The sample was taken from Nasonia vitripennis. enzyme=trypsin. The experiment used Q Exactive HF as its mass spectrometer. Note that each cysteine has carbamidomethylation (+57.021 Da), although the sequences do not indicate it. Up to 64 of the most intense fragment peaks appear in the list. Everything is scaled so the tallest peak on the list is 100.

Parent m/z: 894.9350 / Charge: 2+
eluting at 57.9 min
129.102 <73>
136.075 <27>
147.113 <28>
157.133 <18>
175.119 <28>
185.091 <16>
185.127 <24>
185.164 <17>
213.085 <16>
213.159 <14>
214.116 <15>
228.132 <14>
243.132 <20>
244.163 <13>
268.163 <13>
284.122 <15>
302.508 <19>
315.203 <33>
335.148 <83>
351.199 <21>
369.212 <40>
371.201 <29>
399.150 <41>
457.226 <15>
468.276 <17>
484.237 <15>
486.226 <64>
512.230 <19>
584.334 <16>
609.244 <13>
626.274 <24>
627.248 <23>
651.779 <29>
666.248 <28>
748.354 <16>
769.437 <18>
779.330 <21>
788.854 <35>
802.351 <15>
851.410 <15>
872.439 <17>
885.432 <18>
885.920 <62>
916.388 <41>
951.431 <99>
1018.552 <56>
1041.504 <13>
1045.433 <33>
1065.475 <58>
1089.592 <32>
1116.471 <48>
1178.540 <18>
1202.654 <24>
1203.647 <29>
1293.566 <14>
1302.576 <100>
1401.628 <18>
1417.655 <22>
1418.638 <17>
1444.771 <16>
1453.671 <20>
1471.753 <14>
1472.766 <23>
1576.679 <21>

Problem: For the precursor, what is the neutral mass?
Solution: The calculation (m/z − 1.00728) × 2 returns 1787.855 Da.

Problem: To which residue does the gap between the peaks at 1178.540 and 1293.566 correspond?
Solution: The spacing comes out at 115.026. That corresponds to aspartate (D), residue mass 115.027.

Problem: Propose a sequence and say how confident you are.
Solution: IVPDADINPQVYCER
Assignment confidence: confident
Close rivals: none close

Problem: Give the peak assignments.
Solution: 175.12 y(1) +R, 627.25 y(4) +YCE, 951.43 y(7) +PQV, 1065.48 y(8) +N, 1178.54 y(9) +I, 1293.57 y(10) +D, 1576.68 y(13) +PDA, 788.85 y(13)++, 213.16 b(2) +IV, 609.24 y(4)-H2O, 185.16 a(2), 885.92 precursor-H2O++, 284.12 internal PDA, 399.15 internal PDAD, 512.23 internal PDADI, 626.27 internal PDADIN, 136.08 imm. Y
Probably mixed in: ALTTVWAEHLSEDCR, 2+, precursor 894.42. Ions: 185.13 b(2), 335.15 y(2), 666.25 y(5), 779.33 y(6), 916.39 y(7), 1045.43 y(8), 1116.47 y(9)